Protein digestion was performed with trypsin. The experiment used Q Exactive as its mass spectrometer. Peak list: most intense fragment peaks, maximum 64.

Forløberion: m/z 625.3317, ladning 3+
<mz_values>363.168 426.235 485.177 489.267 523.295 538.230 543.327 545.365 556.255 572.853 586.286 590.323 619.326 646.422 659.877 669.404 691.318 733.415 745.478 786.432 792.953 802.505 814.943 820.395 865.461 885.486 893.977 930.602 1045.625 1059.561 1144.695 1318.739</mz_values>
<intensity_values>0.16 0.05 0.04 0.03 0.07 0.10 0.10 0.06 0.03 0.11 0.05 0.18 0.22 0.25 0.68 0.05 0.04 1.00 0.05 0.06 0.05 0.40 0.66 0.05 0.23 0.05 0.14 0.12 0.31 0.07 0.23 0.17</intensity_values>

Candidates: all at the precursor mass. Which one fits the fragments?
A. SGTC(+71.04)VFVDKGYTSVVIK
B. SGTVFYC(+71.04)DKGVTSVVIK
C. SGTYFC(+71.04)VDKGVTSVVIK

C, namely SGTYFC(+71.04)VDKGVTSVVIK.

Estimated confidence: probable
Peak annotations: 545.37 [y5], 646.42 [y6], 745.48 [y7], 802.51 [y8], 930.60 [y9], 1045.63 [y10], 1144.70 [y11], 572.85 [y11++], 1318.74 [y12], 659.88 [y12++], 733.42 [y13++], 814.94 [y14++], 865.46 [y15++], 893.98 [y16++], 538.23 [b5-H2O], 556.26 [b10-H2O++], 619.33 [p-H2O+++]